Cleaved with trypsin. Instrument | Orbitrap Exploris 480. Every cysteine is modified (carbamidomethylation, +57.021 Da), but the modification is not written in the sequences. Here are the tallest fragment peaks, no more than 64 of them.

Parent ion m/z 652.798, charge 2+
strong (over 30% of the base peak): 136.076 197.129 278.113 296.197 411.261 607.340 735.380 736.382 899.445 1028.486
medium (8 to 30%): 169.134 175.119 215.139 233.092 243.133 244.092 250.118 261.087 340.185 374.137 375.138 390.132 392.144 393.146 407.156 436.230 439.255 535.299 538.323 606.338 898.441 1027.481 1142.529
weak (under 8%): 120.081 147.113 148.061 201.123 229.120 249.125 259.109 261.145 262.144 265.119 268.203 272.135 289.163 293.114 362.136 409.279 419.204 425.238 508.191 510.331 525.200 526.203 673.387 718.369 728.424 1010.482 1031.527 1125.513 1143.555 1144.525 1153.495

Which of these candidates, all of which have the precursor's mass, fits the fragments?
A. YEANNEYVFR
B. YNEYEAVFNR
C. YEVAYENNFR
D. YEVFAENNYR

B

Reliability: high, 99%
Ions assigned:
120.081: immonium F
136.076: immonium Y
175.119: y1
250.118: a2
261.087: b2-NH3
272.135: y2-NH3
278.113: b2
289.163: y2
390.132: b3-NH3
407.156: b3
419.204: y3-NH3
436.230: y3
535.299: y4
606.338: y5
735.380: y6
898.441: y7
1027.481: y8